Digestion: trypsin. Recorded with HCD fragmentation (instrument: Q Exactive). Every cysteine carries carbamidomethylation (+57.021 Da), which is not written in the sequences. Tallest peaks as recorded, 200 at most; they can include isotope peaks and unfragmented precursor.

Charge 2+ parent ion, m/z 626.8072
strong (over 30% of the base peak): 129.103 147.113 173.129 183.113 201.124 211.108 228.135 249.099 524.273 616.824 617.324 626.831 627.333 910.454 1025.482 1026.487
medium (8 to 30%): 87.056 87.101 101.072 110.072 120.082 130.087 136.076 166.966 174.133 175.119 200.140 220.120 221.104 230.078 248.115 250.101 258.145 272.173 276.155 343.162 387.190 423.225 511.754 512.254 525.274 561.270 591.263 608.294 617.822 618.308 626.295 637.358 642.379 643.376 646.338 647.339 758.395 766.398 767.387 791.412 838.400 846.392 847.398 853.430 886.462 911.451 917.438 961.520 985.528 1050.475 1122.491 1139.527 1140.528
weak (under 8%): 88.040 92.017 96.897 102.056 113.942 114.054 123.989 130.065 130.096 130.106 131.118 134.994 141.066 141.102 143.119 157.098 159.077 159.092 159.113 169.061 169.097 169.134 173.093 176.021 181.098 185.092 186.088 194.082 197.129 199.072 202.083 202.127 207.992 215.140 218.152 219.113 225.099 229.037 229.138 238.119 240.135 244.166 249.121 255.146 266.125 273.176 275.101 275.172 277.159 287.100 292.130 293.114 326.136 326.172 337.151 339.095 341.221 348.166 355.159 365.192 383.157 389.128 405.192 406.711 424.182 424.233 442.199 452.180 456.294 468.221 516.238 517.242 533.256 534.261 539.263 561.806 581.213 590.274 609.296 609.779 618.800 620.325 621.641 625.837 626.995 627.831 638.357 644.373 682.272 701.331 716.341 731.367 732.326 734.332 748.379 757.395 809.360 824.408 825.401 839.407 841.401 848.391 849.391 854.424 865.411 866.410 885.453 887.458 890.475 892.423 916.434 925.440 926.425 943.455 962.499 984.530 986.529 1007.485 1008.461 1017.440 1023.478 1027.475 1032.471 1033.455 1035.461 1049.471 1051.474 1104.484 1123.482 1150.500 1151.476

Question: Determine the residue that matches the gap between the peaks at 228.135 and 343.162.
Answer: That is a gap of 115.027, so it matches aspartate (D) (residue mass 115.027).

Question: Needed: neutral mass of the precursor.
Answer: (m/z − 1.00728) × 2 = 1251.600 Da.

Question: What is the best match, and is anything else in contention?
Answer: LNDGSQ(+0.98)ITFEK
How sure: firm

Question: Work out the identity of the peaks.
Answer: 87.056 is imm. N; 88.040 is imm. D; 102.056 is imm. E; 120.082 is imm. F; 129.103 is y1-18; 130.087 is y1-17; 147.113 is y1; 200.140 is a2; 211.108 is b2-17; 228.135 is b2; 229.138 is b2 13C; 258.145 is y2-18; 276.155 is y2; 277.159 is y2 13C; 287.100 is int NDG; 326.136 is b3-17; 343.162 is b3; 383.157 is b4-17; 387.190 is int GSQ(+0.98)I; 423.225 is y3; 524.273 is y4; 525.274 is y4 13C; 620.325 is y5-17; 637.358 is y5; 638.357 is y5 13C; 766.398 is y6; 853.430 is y7; 910.454 is y8; 911.451 is y8 13C; 1008.461 is y9-17; 1025.482 is y9; 1026.487 is y9 13C; 1122.491 is y10-17; 1139.527 is y10; 1140.528 is y10 13C

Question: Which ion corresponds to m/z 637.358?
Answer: The identity of the m/z 637.358 peak is y5: the last 5 residues (ITFEK), charge 1+.

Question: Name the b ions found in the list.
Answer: b2 and b3.

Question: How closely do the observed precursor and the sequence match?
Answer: The theoretical m/z is 626.8064, which gives an error of +1.2 ppm.